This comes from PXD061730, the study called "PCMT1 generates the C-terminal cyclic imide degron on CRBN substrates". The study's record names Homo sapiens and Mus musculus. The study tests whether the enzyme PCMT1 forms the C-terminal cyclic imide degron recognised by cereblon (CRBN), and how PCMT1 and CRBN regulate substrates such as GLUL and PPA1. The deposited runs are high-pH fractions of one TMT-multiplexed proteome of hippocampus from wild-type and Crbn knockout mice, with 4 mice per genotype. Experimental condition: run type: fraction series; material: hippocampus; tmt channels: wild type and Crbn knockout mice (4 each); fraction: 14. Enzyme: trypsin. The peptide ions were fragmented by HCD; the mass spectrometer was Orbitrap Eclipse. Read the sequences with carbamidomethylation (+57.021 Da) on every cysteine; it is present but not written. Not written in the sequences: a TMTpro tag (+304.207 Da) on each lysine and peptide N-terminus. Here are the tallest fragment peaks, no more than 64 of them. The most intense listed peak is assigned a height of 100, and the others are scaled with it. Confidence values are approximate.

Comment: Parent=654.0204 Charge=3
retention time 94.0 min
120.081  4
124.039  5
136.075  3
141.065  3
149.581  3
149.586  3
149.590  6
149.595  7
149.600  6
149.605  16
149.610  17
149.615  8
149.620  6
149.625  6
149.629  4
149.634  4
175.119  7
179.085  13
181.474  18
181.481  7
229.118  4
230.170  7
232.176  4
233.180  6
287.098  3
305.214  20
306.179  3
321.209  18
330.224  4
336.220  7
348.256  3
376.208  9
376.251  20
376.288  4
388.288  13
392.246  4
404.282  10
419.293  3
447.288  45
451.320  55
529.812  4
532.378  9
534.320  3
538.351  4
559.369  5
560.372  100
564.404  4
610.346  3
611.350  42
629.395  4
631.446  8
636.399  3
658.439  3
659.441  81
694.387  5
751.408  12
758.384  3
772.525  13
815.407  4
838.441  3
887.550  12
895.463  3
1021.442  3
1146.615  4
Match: AALVIDNGSGM[Oxidation]CK
Confidence: 99%
Other possibilities: none
Precursor error: -1.1 ppm
Intensity explained: 63%
Backbone bonds with an ion: 10 of 12
Order not shown by the fragments: N7-S9
Peak labels: {"internal-ID": 229.118, "internal-DNG": 287.098, "intact tag": 305.214, "y2 2+": 306.179, "a1": 348.256, "b1": 376.251, "a2": 419.293, "b2": 447.288, "y1": 451.320, "a3": 532.378, "b3": 560.372, "y2": 611.350, "a4": 631.446, "b4": 659.441, "y3-CH4SO": 694.387, "y4-CH4SO": 751.408, "y3": 758.384, "b5": 772.525, "y4": 815.407, "y5-CH4SO": 838.441, "b6": 887.550, "y6-CH4SO": 895.463}